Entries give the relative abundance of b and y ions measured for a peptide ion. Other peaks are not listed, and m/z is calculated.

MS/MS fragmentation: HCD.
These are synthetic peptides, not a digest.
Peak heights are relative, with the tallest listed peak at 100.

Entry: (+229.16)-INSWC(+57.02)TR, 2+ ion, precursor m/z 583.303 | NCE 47
175.119:100 "y1"
276.167:24 "y2"
343.254:49 "b1"
436.197:12 "y3"
457.297:69 "b2"
544.329:82 "b3"
622.277:11 "y4"
709.309:11 "y5"
730.409:10 "b4"
823.352:15 "y6"

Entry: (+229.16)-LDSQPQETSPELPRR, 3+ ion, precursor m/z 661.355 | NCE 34
175.119:30 "y1"
214.640:11 "y3(2+)"
271.182:39 "y4(2+)"
343.254:7 "b1"
384.230:25 "y6(2+)"
427.746:9 "y7(2+)"
428.273:9 "y3"
458.281:29 "b2"
478.270:21 "y8(2+)"
541.357:5 "y4"
542.791:4 "y9(2+)"
545.313:18 "b3"
655.347:29 "y11(2+)"
673.372:100 "b4"
762.892:11 "y13(2+)"
767.452:14 "y6"
820.405:2 "y14(2+)"
854.484:5 "y7"
898.483:5 "b6"
904.473:4 "b14(2+)"
955.532:5 "y8"
1027.526:4 "b7"
1084.575:4 "y9"

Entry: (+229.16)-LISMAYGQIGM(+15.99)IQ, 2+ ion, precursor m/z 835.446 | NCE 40
147.076:31 "y1"
260.160:22 "y2"
343.254:32 "b1"
456.338:28 "b2"
543.370:32 "b3"
674.411:46 "b4"
745.448:100 "b5"
908.511:32 "b6"
965.533:24 "b7"
1093.591:30 "b8"
1206.675:2 "b9"
1263.697:4 "b10"

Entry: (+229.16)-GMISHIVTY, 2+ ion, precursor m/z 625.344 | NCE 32
182.081:3 "y1"
283.129:7 "y2"
378.207:100 "b5(2+)"
418.232:2 "b2"
434.749:43 "b6(2+)"
484.283:15 "b7(2+)"
531.316:6 "b3"
534.807:4 "b8(2+)"
618.348:43 "b4"
755.407:44 "b5"
868.491:8 "b6"
967.560:3 "b7"

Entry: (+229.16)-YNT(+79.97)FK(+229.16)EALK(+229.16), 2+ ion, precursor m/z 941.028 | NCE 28
376.276:90 "y1"
393.234:34 "b1"
489.360:30 "y2"
507.276:33 "b2"
523.852:5 "y5(2+)"
560.397:57 "y3"
597.387:43 "y6(2+)"
688.290:9 "b3"
689.440:36 "y4"
696.852:6 "b7(2+)"
744.915:11 "y8(2+)"
753.394:27 "b8(2+)"
1046.697:34 "y5"
1192.617:10 "b5"
1193.766:100 "y6"
1321.659:16 "b6"
1392.697:6 "b7"
1505.781:13 "b8"

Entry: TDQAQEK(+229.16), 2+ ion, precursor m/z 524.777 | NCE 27
217.082:37 "b2"
345.140:56 "b3"
376.276:86 "y1"
416.178:33 "b4"
416.740:3 "y5(2+)"
505.318:100 "y2"
544.236:7 "b5"
633.377:84 "y3"
704.414:62 "y4"
832.473:3 "y5"

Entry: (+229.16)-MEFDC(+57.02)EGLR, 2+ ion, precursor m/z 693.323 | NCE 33
175.119:55 "y1"
288.203:3 "y2"
345.224:43 "y3"
361.211:20 "b1"
474.267:4 "y4"
490.253:29 "b2"
634.298:100 "y5"
637.322:16 "b3"
749.325:8 "y6"
752.349:100 "b4"
896.393:27 "y7"
912.379:20 "b5"
1025.436:29 "y8"
1041.422:35 "b6"
1098.443:50 "b7"
1211.527:22 "b8"

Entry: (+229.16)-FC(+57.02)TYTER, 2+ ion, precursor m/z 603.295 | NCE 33
175.119:100 "y1"
304.162:3 "y2"
377.239:16 "b1"
405.209:3 "y3"
537.269:11 "b2"
568.273:5 "y4"
638.317:22 "b3"
669.320:6 "y5"
801.380:18 "b4"
829.351:14 "y6"
902.428:16 "b5"
1031.471:28 "b6"